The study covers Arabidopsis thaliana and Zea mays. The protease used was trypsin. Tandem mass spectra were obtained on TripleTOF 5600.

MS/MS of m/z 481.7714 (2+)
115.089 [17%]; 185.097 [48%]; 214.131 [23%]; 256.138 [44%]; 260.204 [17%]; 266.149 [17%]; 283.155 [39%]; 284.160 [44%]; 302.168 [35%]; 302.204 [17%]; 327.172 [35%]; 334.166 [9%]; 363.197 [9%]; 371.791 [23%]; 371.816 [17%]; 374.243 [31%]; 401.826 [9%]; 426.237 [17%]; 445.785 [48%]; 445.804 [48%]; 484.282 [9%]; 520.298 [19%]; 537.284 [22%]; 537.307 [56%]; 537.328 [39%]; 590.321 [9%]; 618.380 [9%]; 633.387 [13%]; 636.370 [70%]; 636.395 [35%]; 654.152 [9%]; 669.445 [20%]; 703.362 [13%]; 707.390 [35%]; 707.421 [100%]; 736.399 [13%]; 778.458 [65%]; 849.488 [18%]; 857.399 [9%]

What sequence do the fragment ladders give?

Taking the precursor at m/z 481.7714 with its charge of 2+, we get a neutral mass of 961.528 Da.

From a start of water plus a proton (19.018), the y ions read from the C-terminal end:
y2 260.204: +241.186 = tentatively K + L/I, order unknown
y(n) 374.243: +114.039 = a gap consistent with N, or G + G
y(n) 537.307: +163.064 = Y
y(n) 636.370: +99.063 = V
y(n) 707.421: +71.051 = A
y(n) 778.458: +71.037 = A
y(n) 849.488: +71.030 = A
Subtracting the last y ion from MH+: 113.05 = A with the terminal +42.01

b fragments, read from the N-terminus, starting with one proton (1.007):
b2 185.097: +184.090 = tentatively P + S, order unknown
b3 256.138: +71.041 = A
b4 327.172: +71.034 = A
b5 426.237: +99.065 = V
b(n) 703.362: +277.125 = tentatively N + Y, order unknown
Step from the final b ion to the whole peptide (MH+ - H2O): 241.16 = tentatively K + L/I, order unknown

Combined: (ac)-AAAAVY<114.039><241.186>. These steps give only the mass of each gap.

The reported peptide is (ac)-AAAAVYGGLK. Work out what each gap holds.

114.039 Da is GG, whose residues add up to 114.043.
241.186 Da is LK, whose residues add up to 241.179.
Peptide mass: 961.523 Da (calculated).

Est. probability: 0.99
Peak identities: b(2) 185.097, b(3) 256.138, y(2) 260.204, b(4) 327.172, y(4) 374.243, b(5) 426.237, y(5)-NH3 520.298, y(5) 537.307, y(6) 636.370, b(8) 703.362, y(7) 707.421, y(8) 778.458, y(9) 849.488